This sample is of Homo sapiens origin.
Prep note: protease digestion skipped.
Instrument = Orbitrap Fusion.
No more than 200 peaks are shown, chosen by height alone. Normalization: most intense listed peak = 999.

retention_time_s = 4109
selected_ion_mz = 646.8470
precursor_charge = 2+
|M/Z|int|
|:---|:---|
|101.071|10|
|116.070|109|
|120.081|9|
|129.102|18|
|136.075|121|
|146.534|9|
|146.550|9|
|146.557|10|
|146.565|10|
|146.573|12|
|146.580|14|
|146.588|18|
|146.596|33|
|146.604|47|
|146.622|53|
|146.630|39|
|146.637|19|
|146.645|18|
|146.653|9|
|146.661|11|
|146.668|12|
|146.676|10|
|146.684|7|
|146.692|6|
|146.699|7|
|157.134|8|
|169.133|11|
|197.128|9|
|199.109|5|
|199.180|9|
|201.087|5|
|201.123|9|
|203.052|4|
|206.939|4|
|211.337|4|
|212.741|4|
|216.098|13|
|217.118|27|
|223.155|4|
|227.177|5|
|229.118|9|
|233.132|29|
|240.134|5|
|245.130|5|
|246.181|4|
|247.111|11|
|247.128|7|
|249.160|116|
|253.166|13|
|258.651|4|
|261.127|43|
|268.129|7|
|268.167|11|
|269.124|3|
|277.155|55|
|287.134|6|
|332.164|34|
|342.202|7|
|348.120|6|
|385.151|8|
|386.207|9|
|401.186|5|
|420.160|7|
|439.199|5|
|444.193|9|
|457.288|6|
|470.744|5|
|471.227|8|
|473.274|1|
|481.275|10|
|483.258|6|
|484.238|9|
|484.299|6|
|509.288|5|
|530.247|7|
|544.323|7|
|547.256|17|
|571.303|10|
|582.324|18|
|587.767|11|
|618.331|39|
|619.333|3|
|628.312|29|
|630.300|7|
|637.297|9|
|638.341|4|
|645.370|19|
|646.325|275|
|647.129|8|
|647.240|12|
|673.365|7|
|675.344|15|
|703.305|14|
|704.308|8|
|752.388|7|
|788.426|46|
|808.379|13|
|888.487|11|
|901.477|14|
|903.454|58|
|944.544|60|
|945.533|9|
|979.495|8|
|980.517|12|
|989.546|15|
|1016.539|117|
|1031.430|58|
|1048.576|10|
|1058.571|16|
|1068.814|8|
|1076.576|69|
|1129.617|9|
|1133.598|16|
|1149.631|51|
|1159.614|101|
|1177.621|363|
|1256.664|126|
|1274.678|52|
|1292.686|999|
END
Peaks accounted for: 116.070 y1, 217.118 y2, 675.344 y6, 788.426 y7, 903.454 y8, 1016.539 y9, 1129.617 y10, 277.155 b2, 888.487 b7, 989.546 b8, 1076.576 b9, 1177.621 b10, 199.109 y2-H2O, 386.207 y7-NH3²⁺, 1058.571 b9-H2O, 1159.614 b10-H2O, 249.160 a2, 1048.576 a9, 1149.631 a10, 1292.686 precursor, 342.202 int(LLD), 136.075 immonium Y
Call: YLLDLRNTSTP (prob. 0.99)
Mods: none; Calculated mass: 1291.6772 Da; Error: +1.7 ppm; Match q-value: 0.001; From protein: Protein C1orf43 (C1orf43, Q9BWL3); Measured neutral mass: 1291.679 Da; Residues whose order the peaks leave open: R6-N7